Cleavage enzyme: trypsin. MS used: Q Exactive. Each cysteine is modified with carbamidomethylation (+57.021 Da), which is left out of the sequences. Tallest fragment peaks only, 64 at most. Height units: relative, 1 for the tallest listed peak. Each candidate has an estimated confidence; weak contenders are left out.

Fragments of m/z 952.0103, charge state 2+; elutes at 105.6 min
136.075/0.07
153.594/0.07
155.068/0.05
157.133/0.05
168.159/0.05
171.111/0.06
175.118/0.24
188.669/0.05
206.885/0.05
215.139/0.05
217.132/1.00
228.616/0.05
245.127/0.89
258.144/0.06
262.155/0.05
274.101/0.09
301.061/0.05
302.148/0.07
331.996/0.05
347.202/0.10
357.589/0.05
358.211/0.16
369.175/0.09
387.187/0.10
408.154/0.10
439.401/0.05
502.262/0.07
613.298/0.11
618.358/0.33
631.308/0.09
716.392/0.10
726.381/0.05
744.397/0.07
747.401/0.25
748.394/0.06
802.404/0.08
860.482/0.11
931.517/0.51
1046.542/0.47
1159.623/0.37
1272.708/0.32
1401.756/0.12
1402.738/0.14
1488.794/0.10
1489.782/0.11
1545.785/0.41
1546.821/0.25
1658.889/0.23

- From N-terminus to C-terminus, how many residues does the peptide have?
  Residue count: 18.

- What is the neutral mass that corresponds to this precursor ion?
  First m/z − 1.00728, then × 2: 1902.006 Da.

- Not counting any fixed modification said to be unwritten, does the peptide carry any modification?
  None.

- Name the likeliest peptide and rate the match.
  PFLGSELLDALEGTLTAR, 0.99

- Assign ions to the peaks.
  int LG 171.111, y1 175.118, int TL 215.139, a2 217.132, b2 245.127, int LGS 258.144, int GSE 274.101, y3 347.202, b3 358.211, int LGSE 387.187, b5 502.262, b6-H2O 613.298, y6 618.358, b6 631.308, a7 716.392, b7-H2O 726.381, b7 744.397, y7 747.401, y8 860.482, y9 931.517, y10 1046.542, y11 1159.623, y12 1272.708, y13 1401.756, y14 1488.794, y15 1545.785, y16 1658.889

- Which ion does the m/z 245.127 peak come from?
  Peak m/z 245.127 -> b2: the first 2 residues (PF), charge 1+.